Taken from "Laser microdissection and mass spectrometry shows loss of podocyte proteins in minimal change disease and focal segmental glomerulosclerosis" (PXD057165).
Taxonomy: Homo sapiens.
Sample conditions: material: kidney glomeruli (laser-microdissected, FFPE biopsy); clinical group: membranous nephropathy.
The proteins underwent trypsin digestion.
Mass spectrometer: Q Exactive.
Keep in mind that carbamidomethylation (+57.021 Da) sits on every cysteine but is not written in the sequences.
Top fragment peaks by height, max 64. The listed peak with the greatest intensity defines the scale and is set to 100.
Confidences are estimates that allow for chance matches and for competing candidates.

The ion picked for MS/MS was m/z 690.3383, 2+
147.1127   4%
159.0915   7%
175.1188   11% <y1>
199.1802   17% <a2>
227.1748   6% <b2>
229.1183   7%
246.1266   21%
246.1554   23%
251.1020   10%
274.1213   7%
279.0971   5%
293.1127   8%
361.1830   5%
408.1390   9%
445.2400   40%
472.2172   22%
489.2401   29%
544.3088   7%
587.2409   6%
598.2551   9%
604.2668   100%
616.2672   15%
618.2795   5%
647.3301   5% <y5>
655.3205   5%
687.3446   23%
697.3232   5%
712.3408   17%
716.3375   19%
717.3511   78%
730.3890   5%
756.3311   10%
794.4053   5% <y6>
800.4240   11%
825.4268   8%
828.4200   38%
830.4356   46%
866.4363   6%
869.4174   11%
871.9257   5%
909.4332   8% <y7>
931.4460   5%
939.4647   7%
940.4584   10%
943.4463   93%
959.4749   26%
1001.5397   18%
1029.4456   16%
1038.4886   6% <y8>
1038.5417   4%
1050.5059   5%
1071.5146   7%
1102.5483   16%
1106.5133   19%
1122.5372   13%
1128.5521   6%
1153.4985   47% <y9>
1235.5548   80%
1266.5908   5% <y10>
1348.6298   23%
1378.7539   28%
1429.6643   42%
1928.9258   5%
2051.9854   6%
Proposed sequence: IIDEDFELTER (strong, 90%)
Chemical formula: C60H94N14O23 | Calculated mass: 1378.6616 Da | Bond coverage: 7 of 10 | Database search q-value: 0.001